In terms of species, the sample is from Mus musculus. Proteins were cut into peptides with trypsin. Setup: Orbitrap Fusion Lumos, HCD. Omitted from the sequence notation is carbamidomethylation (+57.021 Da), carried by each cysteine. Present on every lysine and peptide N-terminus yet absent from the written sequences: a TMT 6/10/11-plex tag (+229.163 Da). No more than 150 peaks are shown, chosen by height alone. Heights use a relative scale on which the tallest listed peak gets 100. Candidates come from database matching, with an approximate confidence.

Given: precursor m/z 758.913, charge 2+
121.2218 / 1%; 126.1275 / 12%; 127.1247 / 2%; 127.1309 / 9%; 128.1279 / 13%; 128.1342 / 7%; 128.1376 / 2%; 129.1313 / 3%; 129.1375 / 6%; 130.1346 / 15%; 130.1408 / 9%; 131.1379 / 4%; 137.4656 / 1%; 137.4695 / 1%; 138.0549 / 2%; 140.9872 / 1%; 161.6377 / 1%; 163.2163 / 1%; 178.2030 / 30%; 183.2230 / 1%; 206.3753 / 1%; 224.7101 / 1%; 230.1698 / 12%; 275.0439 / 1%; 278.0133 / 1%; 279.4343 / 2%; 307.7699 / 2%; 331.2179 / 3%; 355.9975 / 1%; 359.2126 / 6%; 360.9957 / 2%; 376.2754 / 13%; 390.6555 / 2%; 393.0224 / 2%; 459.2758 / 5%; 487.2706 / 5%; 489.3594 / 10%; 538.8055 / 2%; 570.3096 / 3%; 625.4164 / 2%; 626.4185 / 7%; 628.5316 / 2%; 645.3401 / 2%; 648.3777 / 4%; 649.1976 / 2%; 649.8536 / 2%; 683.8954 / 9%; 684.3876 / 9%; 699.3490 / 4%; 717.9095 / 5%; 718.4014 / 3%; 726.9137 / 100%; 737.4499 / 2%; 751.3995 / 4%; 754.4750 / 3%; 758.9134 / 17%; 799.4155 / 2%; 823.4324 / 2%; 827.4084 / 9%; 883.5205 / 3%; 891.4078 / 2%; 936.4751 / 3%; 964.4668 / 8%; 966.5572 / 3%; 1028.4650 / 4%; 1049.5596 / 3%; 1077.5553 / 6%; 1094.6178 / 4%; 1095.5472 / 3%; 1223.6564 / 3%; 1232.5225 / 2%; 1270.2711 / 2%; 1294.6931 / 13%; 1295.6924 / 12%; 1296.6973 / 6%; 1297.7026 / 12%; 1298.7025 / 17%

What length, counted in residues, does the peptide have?
Residues: 8.

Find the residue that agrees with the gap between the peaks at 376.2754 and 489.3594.
A residue mass of 113.0841, that of leucine or isoleucine (L/I), matches the observed gap of 113.0840.

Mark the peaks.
{"126.13": "tag reporter", "127.12": "tag reporter", "127.13": "tag reporter", "128.13": "tag reporter", "128.13": "tag reporter", "128.14": "tag reporter", "129.13": "tag reporter", "129.14": "tag reporter", "130.13": "tag reporter", "130.14": "tag reporter", "131.14": "tag reporter", "230.17": "whole tag", "331.22": "a1", "359.21": "b1", "376.28": "y1", "459.28": "a2", "487.27": "b2", "489.36": "y2", "570.31": "b3-CH4SO", "626.42": "y3", "699.35": "b4-CH4SO", "726.91": "precursor-CH4SO 2+", "737.45": "y4-NH3", "754.48": "y4", "758.91": "precursor 2+", "827.41": "b5-CH4SO", "883.52": "y5", "891.41": "b5", "964.47": "b6-CH4SO", "966.56": "y6-CH4SO", "1028.47": "b6", "1077.56": "b7-CH4SO", "1094.62": "y7-CH4SO"}

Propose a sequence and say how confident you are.
EQM[Oxidation]EQHLK
Estimated confidence: 99%
Other candidates: -

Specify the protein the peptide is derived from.
Medium-chain acyl-CoA ligase ACSF2, mitochondrial (Acsf2, Q8VCW8), residues 607 to 614.